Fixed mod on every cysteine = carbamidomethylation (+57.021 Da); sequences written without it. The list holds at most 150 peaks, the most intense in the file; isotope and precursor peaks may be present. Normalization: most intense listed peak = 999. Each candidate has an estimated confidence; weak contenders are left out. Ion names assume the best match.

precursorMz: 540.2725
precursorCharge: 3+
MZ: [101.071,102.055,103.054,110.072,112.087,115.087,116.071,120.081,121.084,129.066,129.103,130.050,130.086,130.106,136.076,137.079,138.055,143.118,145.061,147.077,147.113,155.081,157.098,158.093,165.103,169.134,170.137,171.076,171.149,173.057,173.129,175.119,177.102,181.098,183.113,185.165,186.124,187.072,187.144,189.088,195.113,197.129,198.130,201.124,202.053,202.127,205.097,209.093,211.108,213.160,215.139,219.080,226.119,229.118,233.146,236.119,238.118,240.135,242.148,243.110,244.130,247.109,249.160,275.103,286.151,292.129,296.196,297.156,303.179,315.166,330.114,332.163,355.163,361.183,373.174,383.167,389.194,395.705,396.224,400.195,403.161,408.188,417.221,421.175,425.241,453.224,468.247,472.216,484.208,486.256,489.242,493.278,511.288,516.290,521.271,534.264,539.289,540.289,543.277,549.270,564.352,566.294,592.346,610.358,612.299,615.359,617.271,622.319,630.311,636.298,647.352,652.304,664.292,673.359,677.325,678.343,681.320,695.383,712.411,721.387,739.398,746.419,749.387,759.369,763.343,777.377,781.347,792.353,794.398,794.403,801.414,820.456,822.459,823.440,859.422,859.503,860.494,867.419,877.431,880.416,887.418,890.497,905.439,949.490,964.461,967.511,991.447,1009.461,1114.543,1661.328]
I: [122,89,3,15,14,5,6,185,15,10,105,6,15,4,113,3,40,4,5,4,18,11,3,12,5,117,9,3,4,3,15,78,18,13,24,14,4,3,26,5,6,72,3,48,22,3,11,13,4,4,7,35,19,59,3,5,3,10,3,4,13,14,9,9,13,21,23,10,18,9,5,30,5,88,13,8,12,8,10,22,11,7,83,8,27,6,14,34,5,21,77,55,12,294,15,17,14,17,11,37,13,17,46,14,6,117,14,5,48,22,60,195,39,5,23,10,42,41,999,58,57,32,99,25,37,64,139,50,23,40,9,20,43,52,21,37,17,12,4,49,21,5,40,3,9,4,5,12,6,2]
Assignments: y1 = 175.119; y3 = 361.183; y3^2+ = 181.098; y4 = 489.242; y5 = 652.304; y6 = 781.347; y7 = 880.416; y8 = 1009.461; b2 = 187.072; b3 = 315.166; b5 = 511.288; b6 = 610.358; b7 = 739.398; b9 = 967.511; y1-NH3 = 158.093; y2-H2O = 286.151; y4-NH3 = 472.216; y4-H2O^2+ = 236.119; y6-H2O = 763.343; y8-H2O = 991.447; b3-H2O = 297.156; b5-H2O = 493.278; b6-H2O = 592.346; b7-H2O = 721.387; b8-H2O = 820.456; a1 = 102.055; internal PVV = 296.196; internal EYQ-H2O = 403.161; internal EYQ = 421.175; internal PVVE = 425.241; Imm-Q = 101.071; Imm-R-NH3 = 112.087; Imm-Y = 136.076; Imm-Y isotope = 137.079
Likeliest peptide: EGKPVVEVEYQGER
Probability correct: 0.99
Chemical formula: C70H111N19O25
Monoisotopic mass: 1617.7999 Da
Share of listed intensity explained: 27%
Bonds covered: 10 of 13
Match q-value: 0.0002
Source protein: Heat shock 70 kDa protein, putative (Tb07.29K4.620, Q57VR7)
Taxon: Trypanosoma brucei

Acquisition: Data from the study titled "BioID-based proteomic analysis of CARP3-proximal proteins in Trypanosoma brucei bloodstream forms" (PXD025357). Material from Trypanosoma brucei was analysed. Conditions of this sample: material: cells; time: bloodstream form. Cleaved with trypsin. MS used: Q Exactive. These are deconvoluted peaks, so an ion of higher charge, the precursor included, can appear at its 1+ m/z.